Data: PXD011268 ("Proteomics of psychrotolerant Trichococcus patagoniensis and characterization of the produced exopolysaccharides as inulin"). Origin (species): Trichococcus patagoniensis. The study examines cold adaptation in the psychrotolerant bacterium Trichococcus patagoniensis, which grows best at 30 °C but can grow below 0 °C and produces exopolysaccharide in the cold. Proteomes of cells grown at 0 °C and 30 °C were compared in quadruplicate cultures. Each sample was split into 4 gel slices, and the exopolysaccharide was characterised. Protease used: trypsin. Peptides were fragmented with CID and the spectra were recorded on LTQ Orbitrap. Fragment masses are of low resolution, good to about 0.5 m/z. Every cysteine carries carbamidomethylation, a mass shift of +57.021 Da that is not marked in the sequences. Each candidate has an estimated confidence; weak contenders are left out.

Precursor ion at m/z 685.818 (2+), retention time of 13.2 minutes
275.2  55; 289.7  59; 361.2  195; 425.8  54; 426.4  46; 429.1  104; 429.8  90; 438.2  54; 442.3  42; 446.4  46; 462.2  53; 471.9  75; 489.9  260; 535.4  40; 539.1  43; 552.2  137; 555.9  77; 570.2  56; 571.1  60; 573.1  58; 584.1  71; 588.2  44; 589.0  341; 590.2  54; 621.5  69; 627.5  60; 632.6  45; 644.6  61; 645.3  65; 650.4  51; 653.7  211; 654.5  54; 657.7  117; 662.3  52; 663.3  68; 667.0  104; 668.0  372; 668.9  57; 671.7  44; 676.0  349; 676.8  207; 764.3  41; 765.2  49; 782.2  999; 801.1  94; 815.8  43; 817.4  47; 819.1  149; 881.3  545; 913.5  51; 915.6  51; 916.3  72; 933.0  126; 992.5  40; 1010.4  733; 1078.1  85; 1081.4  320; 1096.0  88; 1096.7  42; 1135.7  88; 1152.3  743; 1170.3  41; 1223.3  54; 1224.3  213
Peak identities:
b3: 289.7
b4: 361.2
y3: 438.2
b5-H2O: 471.9
b5: 489.9
y4: 552.2
b6-H2O: 571.1
b6: 589.0
y6-H2O: 764.3
y6-NH3: 765.2
y6: 782.2
b8-H2O: 801.1
b8: 819.1
y7: 881.3
b9: 933.0
y8: 1010.4
b10-H2O: 1078.1
y9: 1081.4
b10: 1096.0
y10: 1152.3
b11: 1224.3
Ranked matches:
1. AM(+15.99)AAEVTENYQK (99%)
Modified residues: oxidation on M2
Elemental formula: C57H91N15O22S
Bonds covered: 9 of 11
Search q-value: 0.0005
From protein: Methionine--tRNA ligase (metG, A0A2T5IPC9)
Protein positions: 401-412
Species: Trichococcus patagoniensis